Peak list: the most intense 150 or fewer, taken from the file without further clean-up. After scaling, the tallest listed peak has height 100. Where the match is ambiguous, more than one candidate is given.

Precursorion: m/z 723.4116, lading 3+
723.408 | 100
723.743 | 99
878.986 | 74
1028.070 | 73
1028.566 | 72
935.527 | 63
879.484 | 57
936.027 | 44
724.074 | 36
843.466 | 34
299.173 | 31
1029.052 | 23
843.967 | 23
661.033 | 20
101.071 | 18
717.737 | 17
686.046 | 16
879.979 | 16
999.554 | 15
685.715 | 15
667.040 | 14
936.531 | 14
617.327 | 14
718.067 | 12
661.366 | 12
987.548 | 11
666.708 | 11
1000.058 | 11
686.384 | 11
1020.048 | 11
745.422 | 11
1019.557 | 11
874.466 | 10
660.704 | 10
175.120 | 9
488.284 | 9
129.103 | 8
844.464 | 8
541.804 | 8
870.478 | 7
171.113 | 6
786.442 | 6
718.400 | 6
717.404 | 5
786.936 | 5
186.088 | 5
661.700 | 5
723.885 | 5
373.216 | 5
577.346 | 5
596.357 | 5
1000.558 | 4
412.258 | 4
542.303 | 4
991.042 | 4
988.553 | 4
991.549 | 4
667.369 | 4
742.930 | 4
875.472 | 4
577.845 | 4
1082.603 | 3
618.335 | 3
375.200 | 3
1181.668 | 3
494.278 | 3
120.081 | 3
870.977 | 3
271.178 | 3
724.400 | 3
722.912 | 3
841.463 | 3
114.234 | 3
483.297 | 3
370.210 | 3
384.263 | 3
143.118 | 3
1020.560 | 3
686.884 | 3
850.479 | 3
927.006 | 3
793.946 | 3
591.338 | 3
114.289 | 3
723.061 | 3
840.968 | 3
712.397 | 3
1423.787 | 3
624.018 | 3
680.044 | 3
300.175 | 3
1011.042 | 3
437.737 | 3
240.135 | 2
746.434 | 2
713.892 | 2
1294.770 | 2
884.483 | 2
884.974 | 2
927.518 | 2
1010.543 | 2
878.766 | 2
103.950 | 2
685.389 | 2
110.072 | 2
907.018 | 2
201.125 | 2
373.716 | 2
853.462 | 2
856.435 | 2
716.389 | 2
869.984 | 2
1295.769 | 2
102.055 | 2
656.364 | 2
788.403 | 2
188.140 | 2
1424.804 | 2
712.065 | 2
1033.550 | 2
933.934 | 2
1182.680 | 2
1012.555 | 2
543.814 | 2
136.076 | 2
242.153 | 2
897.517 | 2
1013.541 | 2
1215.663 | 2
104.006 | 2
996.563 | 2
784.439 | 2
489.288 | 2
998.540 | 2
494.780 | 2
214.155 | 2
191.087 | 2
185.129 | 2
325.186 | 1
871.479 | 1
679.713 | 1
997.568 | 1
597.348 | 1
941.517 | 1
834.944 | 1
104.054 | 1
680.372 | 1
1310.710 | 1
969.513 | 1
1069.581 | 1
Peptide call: IGQLANSIREVLEKELAER
Chance of being right: 0.99
Calculated mass: 2167.1961 Da | Explained intensity: 84% | Backbone bonds with an ion: 16 of 18 | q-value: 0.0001 | Source protein: Phenylalanine--tRNA ligase alpha subunit (pheS, A0A1M6F6U9) | Precursor neutral mass: 2167.213 Da | Order taken from the database: I8-R9, A17-E18
Assignments: imm(Q) at 101.071 | imm(E) at 102.055 | a2 at 143.118 | b2 at 171.113 | y1 at 175.120 | internal-LA at 185.129 | internal-GQ at 186.088 | internal-SI at 201.125 | internal-QL-CO at 214.155 | internal-QL at 242.153 | a3 at 271.178 | b3 at 299.173 | b3 13C at 300.175 | internal-GQLA at 370.210 | y6++ at 373.216 | y6++ 13C at 373.716 | y3 at 375.200 | a4 at 384.263 | b4 at 412.258 | y7++ at 437.737 | b5 at 483.297 | y4 at 488.284 | y4 13C at 489.288 | y8++ at 494.278 | y8++ 13C at 494.780 | b10++ at 541.804 | b10++ 13C at 542.303 | y9++ at 543.814 | b11++ at 591.338 | y5 at 617.327 | y5 13C at 618.335 | y16+++ at 624.018 | y17+++ at 666.708 | y17+++ 13C at 667.040 | y17+++ 13C2 at 667.369 | y18+++ at 685.715 | y18+++ 13C at 686.046 | y18+++ 13C2 at 686.384 | b13++ at 712.397 | precursor-H2O+++ at 717.404 | precursor-NH3+++ at 717.737 | precursor-NH3+++ 13C at 718.067 | precursor-NH3+++ 13C2 at 718.400 | precursor+++ at 723.408 | precursor+++ 13C at 723.743 | precursor+++ 13C2 at 724.074 | y12++ at 742.930 | y6 at 745.422 | y13++ at 786.442 | y13++ 13C at 786.936 | y14-NH3++ at 834.944 | b15++ at 840.968 | b15++ 13C at 841.463 | y14++ at 843.466 | y14++ 13C at 843.967 | y14++ 13C2 at 844.464 | y15-H2O++ at 869.984 | y15-NH3++ at 870.478 | y15-NH3++ 13C at 870.977 | y15-NH3++ 13C2 at 871.479 | y7 at 874.466 | y7 13C at 875.472 | y15++ at 878.986 | y15++ 13C at 879.484 | y15++ 13C2 at 879.979 | b16++ at 897.517 | y16-NH3++ at 927.006 | y16++ at 935.527 | y16++ 13C at 936.027 | y16++ 13C2 at 936.531 | y8 at 987.548 | y8 13C at 988.553 | y17-NH3++ at 991.042 | y17-NH3++ 13C at 991.549 | y17++ at 999.554 | y17++ 13C at 1000.058 | y17++ 13C2 at 1000.558 | y18-NH3++ at 1019.557 | y18++ at 1028.070 | y18++ 13C at 1028.566 | y9-NH3 at 1069.581 | b10 at 1082.603 | b11 at 1181.668 | b11 13C at 1182.680 | y10 at 1215.663 | b13 at 1423.787

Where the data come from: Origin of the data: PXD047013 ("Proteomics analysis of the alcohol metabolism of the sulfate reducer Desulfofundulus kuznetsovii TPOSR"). Source organism: Desulfofundulus sp. TPOSR. Sample details: strain: TPOSR (DSM 110707); genome: GCF_011393055.1; material: cells; treatment: lactate (20 mM) as electron donor; time: mid-exponential phase. The digest was prepared with trypsin. Measured on Orbitrap Exploris 480 (HCD).